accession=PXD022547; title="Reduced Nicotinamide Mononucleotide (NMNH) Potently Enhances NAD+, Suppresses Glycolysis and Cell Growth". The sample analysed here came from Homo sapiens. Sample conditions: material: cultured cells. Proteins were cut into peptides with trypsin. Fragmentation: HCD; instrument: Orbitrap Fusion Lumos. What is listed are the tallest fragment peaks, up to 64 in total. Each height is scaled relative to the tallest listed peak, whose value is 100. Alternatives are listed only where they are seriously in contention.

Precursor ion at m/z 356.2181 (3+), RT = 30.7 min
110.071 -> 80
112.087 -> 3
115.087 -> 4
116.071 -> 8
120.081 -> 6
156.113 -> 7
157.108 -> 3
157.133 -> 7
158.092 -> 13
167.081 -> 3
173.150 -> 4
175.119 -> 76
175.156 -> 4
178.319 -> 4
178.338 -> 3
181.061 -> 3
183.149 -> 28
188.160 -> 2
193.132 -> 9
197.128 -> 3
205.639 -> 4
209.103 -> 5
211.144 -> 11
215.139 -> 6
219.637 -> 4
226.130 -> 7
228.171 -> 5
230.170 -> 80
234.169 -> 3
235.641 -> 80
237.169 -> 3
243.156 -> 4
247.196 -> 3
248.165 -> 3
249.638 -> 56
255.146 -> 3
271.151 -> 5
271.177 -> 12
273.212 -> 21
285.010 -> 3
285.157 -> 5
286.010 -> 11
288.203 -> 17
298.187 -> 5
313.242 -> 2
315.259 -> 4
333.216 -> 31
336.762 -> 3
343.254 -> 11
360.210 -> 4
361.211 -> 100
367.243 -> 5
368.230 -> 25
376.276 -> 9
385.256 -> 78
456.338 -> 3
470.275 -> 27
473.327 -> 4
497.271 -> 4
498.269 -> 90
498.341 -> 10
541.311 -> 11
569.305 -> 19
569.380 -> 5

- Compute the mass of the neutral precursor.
  M = (m/z − 1.00728) × 3 = 1065.632 Da.

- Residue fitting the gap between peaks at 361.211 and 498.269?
  The two peaks differ by 137.058; this matches histidine (H), residue mass 137.059.

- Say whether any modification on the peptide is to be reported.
  Yes. Modification entry: a TMT 6/10/11-plex tag on the N-terminus.

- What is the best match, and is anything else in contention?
  [TMT6plex]-MHAIPLR (very high, 99%)

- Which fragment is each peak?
  y1 +R 175.119; y2 +L 288.203; y3 +P 385.256; y3^2+ 193.132; y4 +I 498.341; y5 +A 569.380; b1 +[TMT6plex]-M 361.211; b2 +H 498.269; b2^2+ 249.638; b3 +A 569.305; b3^2+ 285.157; y1-H2O 157.108; y1-NH3 158.092; y2-NH3 271.177; y3-H2O 367.243; y3-NH3 368.230; a1 333.216; a2 470.275; a3 541.311; IP-CO internal 183.149; HA internal 209.103; IP internal 211.144; immonium H 110.071; immonium R-NH3 112.087; intact tag 230.170